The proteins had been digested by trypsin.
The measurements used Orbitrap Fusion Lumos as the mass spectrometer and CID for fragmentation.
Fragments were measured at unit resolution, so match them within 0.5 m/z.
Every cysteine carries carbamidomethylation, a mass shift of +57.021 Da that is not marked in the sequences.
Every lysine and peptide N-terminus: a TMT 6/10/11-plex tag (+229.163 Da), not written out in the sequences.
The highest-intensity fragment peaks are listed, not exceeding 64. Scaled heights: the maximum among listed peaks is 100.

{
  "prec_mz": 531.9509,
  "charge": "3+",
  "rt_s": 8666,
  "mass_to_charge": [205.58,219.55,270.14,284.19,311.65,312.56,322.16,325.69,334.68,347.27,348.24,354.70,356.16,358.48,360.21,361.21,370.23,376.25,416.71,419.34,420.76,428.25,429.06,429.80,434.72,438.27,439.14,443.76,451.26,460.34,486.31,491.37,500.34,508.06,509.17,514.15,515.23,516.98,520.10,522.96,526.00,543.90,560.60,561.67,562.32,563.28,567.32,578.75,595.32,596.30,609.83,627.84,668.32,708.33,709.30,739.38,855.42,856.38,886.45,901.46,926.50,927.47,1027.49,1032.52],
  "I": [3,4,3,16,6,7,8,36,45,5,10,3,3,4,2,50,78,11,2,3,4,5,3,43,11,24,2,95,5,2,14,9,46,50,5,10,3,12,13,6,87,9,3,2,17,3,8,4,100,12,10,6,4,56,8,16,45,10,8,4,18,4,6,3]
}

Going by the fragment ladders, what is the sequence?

Precursor m/z = 531.9509, charge = 3+, neutral mass = 1592.831 Da.

y ladder from the C-terminus, baseline water + proton = 19.018:
y2 322.16: +303.14 = possibly F + R, or M(+15.99) + R
y3 508.06: +185.90 = W
y4 595.32: +87.26 = S
y5 708.33: +113.01 = L/I
y6 855.42: +147.09 = F
y7 926.50: +71.08 = A
y8 1027.49: +100.99 = T
Remainder from the last y ion to MH+: 566.35 = unidentified residues

b series, reading in from the N-terminus, initial value a proton (1.007):
b2 438.27: +437.26 = possibly A + H, after taking off the terminal +229.16
b3 567.32: +129.05 = E
b4 668.32: +101.00 = T
b5 739.38: +71.06 = A
b6 886.45: +147.07 = F

These singly charged ions give only part of the sequence: <437.26>ETAFLSW<303.14>. Leu and Ile weigh the same, so both are written L.

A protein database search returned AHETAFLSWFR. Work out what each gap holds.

The gap of 437.26 is [+229.1629]-AH, calculated 437.259.
The gap of 303.14 is FR, calculated 303.170.
Calculated mass 1592.830 Da; observed 1592.831 Da.

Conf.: high
Assigned peaks: y4 at 595.32; b6^2 at 443.76; precursor-H2O^3 at 526.00; b5^2 at 370.23; y5 at 708.33; y3 at 508.06; b5-H2O^2 at 361.21; b7^2 at 500.34; y6 at 855.42; b4^2 at 334.68; b2 at 438.27; y7 at 926.50; b3^2 at 284.19; b5 at 739.38; y4 13C at 596.30; b6-H2O^2 at 434.72; y6 13C at 856.38; y8^2 at 514.15; b8^2 at 543.90; b7-H2O^2 at 491.37; y5 13C at 709.30; y2 at 322.16; b3 at 567.32; b6 at 886.45; y8 at 1027.49; b9-H2O^2 at 627.84; y6^2 at 428.25; y3 13C at 509.17; b4 at 668.32; y7 13C at 927.47; y9^2 at 578.75; y5^2 at 354.70; b2 13C at 439.14